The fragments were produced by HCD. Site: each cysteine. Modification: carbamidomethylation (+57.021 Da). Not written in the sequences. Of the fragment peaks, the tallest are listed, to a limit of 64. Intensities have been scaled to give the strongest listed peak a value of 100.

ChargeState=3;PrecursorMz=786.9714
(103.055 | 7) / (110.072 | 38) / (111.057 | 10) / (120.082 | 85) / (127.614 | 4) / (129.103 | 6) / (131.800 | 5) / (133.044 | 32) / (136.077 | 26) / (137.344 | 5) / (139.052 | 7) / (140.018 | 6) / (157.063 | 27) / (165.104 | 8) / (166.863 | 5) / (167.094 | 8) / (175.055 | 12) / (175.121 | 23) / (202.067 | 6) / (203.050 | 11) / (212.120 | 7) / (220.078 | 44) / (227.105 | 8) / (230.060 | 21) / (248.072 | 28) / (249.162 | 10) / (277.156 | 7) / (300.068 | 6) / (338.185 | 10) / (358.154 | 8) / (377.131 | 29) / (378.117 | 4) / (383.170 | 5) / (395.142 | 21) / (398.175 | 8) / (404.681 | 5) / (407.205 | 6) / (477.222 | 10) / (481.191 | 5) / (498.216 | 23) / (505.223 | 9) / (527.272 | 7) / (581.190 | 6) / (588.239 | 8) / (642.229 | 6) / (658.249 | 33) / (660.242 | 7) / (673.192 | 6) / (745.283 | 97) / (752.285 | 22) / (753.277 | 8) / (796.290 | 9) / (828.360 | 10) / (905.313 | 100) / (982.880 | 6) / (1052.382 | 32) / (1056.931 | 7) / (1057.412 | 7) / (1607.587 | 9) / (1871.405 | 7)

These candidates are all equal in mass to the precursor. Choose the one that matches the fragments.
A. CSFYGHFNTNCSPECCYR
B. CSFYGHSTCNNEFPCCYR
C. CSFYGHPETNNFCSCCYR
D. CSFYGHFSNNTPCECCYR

C, CSFYGHPETNNFCSCCYR. b and y ions matched to peaks: 9 for A, 9 for B, 11 for C and 9 for D.

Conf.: confident, 99%
Fragment assignments:
* 110.072 = immonium H
* 120.082 = immonium F
* 133.044 = a1
* 136.077 = immonium Y
* 175.121 = y1
* 220.078 = a2
* 227.105 = internal PE
* 230.060 = b2-18
* 248.072 = b2
* 338.185 = y2
* 358.154 = internal YGH
* 377.131 = b3-18
* 395.142 = b3
* 398.175 = internal SFY
* 481.191 = y3-17
* 498.216 = y3
* 505.223 = internal FYGH
* 588.239 = b10-18^2
* 658.249 = y4
* 745.283 = y5
* 752.285 = b6
* 905.313 = y6
* 982.880 = y15^2
* 1052.382 = y7